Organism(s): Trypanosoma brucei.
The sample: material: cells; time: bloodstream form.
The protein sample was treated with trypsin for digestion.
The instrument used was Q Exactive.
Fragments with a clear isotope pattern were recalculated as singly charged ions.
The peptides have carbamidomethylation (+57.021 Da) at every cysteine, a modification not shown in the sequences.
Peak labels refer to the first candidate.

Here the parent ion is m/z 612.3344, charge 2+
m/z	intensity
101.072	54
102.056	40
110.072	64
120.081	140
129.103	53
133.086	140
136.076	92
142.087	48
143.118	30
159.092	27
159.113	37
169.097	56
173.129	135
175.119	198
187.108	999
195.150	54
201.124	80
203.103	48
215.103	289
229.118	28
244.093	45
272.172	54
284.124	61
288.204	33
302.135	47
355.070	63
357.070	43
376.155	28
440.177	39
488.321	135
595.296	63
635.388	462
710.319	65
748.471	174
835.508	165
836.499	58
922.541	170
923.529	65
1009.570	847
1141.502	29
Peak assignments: {"y1": 175.119, "y2": 288.204, "y4": 488.321, "y5": 635.388, "y6": 748.471, "y7": 835.508, "y8": 922.541, "y9": 1009.570, "b2": 215.103, "b3": 302.135, "b3-H2O": 284.124, "a2": 187.108, "int. SI-CO": 173.129, "int. SI": 201.124, "imm(F)": 120.081}
Sequences that fit:
  DVSSSIFSLLR: very high, 99%
Calculated mass: 1222.6558 Da | Precursor error: -1.2 ppm | Cleavages seen: 8 of 10 | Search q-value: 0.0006 | Protein's organism: Trypanosoma brucei | Precursor neutral mass: 1222.654 Da | Order not fixed by the main ion series: D1-V2, S8-L9